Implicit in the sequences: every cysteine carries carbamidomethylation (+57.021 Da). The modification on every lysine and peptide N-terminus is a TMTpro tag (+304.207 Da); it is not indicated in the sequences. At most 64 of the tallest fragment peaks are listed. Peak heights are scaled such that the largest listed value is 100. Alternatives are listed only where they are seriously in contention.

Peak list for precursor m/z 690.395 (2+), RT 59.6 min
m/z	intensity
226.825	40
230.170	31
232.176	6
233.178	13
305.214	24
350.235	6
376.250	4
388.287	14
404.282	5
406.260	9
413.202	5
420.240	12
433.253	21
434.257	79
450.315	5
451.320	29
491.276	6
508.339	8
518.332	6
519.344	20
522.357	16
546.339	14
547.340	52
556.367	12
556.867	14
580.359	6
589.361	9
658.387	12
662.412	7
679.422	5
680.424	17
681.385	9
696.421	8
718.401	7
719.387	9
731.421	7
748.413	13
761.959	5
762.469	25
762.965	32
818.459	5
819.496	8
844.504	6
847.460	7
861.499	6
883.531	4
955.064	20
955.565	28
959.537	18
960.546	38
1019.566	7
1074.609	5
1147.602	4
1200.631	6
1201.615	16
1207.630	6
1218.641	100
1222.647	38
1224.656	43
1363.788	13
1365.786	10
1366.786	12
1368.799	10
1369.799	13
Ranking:
  DLSQLTGVSR, 0.90
PTMs: only the fixed ones | Calculated monoisotopic mass: 1378.7741 Da | Share of listed intensity explained: 11% | Neutral mass: 1378.775 Da
Explained peaks: whole tag 305.21, b1 420.24, p-H2O^2 681.39, b4 748.41, y8 847.46, b5 861.50, y9 960.55, b7 1019.57
Probably co-isolated: EIPSLDKGTAK (3+, m/z 691.09): y1 451.32, y2 522.36, b2 547.34, y4 680.42, b4 731.42, b5 844.50, b6 959.54

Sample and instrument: Proteins were digested with trypsin. Instrument: Orbitrap Fusion Lumos.